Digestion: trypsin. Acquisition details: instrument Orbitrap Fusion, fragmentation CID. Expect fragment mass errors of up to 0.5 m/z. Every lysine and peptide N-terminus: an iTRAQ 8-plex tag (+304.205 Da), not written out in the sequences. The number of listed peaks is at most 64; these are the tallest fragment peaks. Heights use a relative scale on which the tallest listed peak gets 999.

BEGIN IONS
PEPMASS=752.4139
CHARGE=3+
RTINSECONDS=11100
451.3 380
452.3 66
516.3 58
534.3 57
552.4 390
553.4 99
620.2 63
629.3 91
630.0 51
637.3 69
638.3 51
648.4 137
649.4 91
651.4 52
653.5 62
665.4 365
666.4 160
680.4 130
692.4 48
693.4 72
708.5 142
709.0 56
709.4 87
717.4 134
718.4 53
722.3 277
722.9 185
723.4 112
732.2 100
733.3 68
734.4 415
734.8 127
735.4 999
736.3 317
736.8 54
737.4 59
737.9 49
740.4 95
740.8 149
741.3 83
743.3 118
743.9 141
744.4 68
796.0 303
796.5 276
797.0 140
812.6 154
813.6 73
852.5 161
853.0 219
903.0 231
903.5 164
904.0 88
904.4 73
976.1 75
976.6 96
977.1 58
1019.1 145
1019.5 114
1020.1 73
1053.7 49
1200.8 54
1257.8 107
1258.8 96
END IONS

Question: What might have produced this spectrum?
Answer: DFLPLYFGWFLTK
Chance of being right: 99%

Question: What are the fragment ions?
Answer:
- 451.3: y1
- 552.4: y2
- 665.4: y3
- 812.6: y4
- 740.4: y9++
- 680.4: b3
- 1053.7: b6
- 1200.8: b7
- 1257.8: b8
- 629.3: b8++
- 722.3: b9++
- 796.0: b10++
- 852.5: b11++
- 903.0: b12++
- 534.3: y2-H2O
- 648.4: y3-NH3
- 452.3: y1 isotope
- 553.4: y2 isotope
- 666.4: y3 isotope
- 813.6: y4 isotope
- 1258.8: b8 isotope

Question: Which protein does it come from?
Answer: 2',3'-cyclic-nucleotide 3'-phosphodiesterase (Cnp, P16330), residues 183 to 195.

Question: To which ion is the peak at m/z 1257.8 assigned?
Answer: Ion: b8. m/z: 1257.8. Corresponds to the first 8 residues (DFLPLYFG), charge 1+.